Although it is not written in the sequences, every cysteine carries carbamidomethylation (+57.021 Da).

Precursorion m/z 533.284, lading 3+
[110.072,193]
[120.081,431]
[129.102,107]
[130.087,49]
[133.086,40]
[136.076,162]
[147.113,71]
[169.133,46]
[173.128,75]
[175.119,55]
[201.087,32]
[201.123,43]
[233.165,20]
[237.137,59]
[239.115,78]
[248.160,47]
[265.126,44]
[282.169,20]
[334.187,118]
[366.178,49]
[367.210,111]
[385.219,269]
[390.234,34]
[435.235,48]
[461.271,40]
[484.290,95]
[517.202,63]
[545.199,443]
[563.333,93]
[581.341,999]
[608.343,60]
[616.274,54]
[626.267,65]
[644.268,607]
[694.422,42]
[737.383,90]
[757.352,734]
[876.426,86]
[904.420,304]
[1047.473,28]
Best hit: [+27.9949]-TYDHVLFLPVHTK (90%)
Modified residues: formylation on the N-terminus
Formula: C76H112N18O20
Backbone bonds with an ion: 9 of 12
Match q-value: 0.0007
Observed mass: 1596.830 Da
Fragment annotation:
| m/z | ion |
|---|---|
| 110.072 | immonium H |
| 120.081 | immonium F |
| 129.102 | y1-H2O |
| 130.087 | y1-NH3 |
| 136.076 | immonium Y |
| 147.113 | y1 |
| 237.137 | internal-HV |
| 239.115 | internal-HT |
| 248.160 | y2 |
| 282.169 | y5-H2O²⁺ |
| 334.187 | internal-PVH |
| 367.210 | y3-H2O |
| 385.219 | y3 |
| 435.235 | internal-PVHT |
| 484.290 | y4 |
| 517.202 | a4 |
| 545.199 | b4 |
| 563.333 | y5-H2O |
| 581.341 | y5 |
| 616.274 | a5 |
| 644.268 | b5 |
| 694.422 | y6 |
| 757.352 | b6 |
| 876.426 | a7 |
| 904.420 | b7 |

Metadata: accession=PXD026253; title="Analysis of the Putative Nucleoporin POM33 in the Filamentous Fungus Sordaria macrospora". The sample analysed here came from Sordaria macrospora. Mycelium grown 3 d in liquid BMM; anti-TagRFP-T immunoprecipitation on Protein G Dynabeads; SDS-PAGE, lanes cut into 4 pieces, tryptic in-gel digestion, C18 StageTips; nanoLC C18 94 min gradient, Q Exactive HF, top10 HCD DDA; MaxQuant LFQ. Sample conditions: material: mycelium; medium: biomalt maize medium (BMM), liquid; time: 3 days growth; extract: anti-TagRFP-T pulldown, in-gel tryptic digest. The digest was prepared with trypsin. Acquisition instrument: Q Exactive HF. Fragment peaks have been charge-reduced to 1+ wherever their charge could be determined.